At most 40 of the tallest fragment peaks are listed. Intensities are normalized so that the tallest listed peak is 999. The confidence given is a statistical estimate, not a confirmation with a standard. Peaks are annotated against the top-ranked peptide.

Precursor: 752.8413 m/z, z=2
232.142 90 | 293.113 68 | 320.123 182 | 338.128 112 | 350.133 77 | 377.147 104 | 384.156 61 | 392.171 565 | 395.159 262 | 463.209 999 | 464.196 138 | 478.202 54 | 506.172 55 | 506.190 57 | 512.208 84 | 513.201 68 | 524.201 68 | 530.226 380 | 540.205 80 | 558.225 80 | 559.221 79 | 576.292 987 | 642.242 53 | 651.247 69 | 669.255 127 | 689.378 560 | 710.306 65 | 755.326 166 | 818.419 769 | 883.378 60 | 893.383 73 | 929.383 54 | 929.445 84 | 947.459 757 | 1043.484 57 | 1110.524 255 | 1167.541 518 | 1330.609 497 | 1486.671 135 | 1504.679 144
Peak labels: 463.209 -> y4 | 576.292 -> y5 | 818.419 -> y7 | 947.459 -> y8 | 392.171 -> y3 | 689.378 -> y6 | 1167.541 -> y10 | 1330.609 -> y11 | 530.226 -> a5 | 395.159 -> b4 | 1110.524 -> y9 | 320.123 -> b3-H2O | 1504.679 -> precursor | 669.255 -> b6-H2O | 377.147 -> b4-H2O | 232.142 -> y2 | 929.445 -> y8-H2O | 558.225 -> b5 | 540.205 -> b5-H2O | 350.133 -> int(GYE) | 293.113 -> int(YE) | 513.201 -> int(YGYE) | 384.156 -> int(YGY) | 929.383 -> b8
Sequence: SSYGYEELLAC[Carbamidomethyl]GR (very strong, 99%)
Modified residues: carbamidomethylation on C11 | Chemical formula: C64H97N17O23S | Theoretical neutral mass: 1503.6664 Da | Intensity explained: 85% | Cleavages seen: 10 of 12 | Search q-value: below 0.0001 | Organism: Brucella abortus | Neutral mass: 1503.668 Da

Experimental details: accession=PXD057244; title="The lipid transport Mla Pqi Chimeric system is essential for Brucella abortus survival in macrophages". The sample was obtained from Brucella abortus. Conditions of this sample: material: cell lysate; extract: Strep-tag affinity pull-down of MpcA (MagStrep XT beads). Enzyme used for proteolysis: trypsin. Analysis was carried out on timsTOF Pro.